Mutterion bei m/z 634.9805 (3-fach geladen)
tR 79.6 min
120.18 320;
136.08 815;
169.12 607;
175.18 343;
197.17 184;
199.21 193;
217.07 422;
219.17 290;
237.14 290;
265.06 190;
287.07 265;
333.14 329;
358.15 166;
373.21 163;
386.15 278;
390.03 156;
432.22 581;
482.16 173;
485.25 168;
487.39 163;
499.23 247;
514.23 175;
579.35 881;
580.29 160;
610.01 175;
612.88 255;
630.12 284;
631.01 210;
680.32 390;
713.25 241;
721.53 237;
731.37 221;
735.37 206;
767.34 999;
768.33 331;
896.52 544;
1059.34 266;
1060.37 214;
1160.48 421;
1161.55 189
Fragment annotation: 767.34 y7, 579.35 y5, 136.08 immonium Y, 432.22 y4, 896.52 y8, 217.07 a2, 1160.48 y10, 680.32 y6, 175.18 y1, 768.33 y7 isotope, 333.14 y3, 120.18 immonium F, 630.12 b6, 1059.34 y9, 1060.37 y9 isotope, 735.37 y13-NH3 2+ or y13-H2O 2+, 1161.55 y10 isotope, 514.23 b5-NH3, 580.29 y5 isotope
Proposed sequence: LMDGNVITYESTFVSAR (confident)
PTMs: none | Calculated monoisotopic mass: 1901.9193 Da | Mass error: +0.2 ppm | From protein: Zona pellucida sperm-binding protein 4 (zp4.L, Q05AT7) | Location: 243-259 | Neutral mass: 1901.920 Da | Stretches of unproven order: L1-V6, S15-A16

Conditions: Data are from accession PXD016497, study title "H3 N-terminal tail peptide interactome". The sample was prepared from Xenopus laevis. Recorded for this sample: material: egg extract; extract: biotinylated H3.3 N-terminal tail peptide pull-down, streptavidin beads. The peptides come from proteins digested with trypsin. The mass spectrometer used was Orbitrap Fusion, with HCD as the fragmentation method. The fragment scans are low resolution (about ±0.5 m/z).